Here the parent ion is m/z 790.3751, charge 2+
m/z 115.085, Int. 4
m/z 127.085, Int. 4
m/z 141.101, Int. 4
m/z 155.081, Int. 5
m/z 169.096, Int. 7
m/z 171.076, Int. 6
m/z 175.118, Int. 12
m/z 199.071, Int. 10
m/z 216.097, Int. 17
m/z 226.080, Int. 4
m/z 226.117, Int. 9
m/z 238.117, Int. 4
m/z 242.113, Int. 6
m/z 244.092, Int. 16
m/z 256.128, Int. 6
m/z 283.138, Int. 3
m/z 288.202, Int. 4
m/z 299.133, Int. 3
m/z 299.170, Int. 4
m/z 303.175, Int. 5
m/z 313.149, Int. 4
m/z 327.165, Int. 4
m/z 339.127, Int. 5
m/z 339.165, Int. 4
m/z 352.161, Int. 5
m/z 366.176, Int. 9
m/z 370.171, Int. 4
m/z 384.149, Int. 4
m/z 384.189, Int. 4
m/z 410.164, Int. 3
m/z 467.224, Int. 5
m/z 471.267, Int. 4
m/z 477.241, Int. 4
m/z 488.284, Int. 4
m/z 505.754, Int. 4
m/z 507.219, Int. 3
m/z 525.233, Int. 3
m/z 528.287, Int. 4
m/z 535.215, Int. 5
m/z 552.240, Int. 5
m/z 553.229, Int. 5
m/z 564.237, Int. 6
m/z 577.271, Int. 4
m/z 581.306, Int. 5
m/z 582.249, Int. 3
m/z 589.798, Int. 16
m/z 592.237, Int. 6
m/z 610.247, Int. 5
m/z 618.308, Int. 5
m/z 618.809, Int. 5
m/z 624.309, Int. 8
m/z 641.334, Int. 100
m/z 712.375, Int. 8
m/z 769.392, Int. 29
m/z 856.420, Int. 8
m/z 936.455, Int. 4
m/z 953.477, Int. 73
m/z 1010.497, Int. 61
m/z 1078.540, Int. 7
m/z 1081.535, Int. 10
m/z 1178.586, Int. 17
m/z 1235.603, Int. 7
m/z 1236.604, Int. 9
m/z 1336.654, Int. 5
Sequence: (+57.02)-GETGPAGPSGAPGPAGSR (confidence 0.35); or GE(+57.02)TGPAGPSGAPGPAGSR (confidence 0.25); or something else (confidence 0.40)
Same sequence; the site is what is uncertain.
Neutral mass: 1578.736 Da
Peak annotations (first sequence):
- internal GP-CO, 127.085
- internal PA-CO, 141.101
- internal GP, 155.081
- internal PA, 169.096
- y(1), 175.118
- a(2), 216.097
- b(2)-H2O, 226.080
- internal GPA, 226.117
- internal TGP-H2O, 238.117
- internal GPS, 242.113
- b(2), 244.092
- internal TGP, 256.128
- internal GPAG, 283.138
- internal GPSG, 299.133
- internal AGPS, 313.149
- internal TGPA, 327.165
- b(4)-H2O, 384.149
- internal PAGPSG, 467.224
- y(11)^2, 477.241
- y(12)^2, 505.754
- b(6)-H2O, 552.240
- y(14)^2, 589.798
- y(15)^2, 618.308
- y(15)^2+i, 618.809
- y(7)-NH3, 624.309
- y(7), 641.334
- y(8), 712.375
- y(9), 769.392
- y(10), 856.420
- y(11)-NH3, 936.455
- y(11), 953.477
- y(12), 1010.497
- y(13), 1081.535
- y(14), 1178.586
- y(15), 1235.603
- y(15)+i, 1236.604
- y(16), 1336.654

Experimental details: Protease for the digest: trypsin. Ions fragmented via HCD.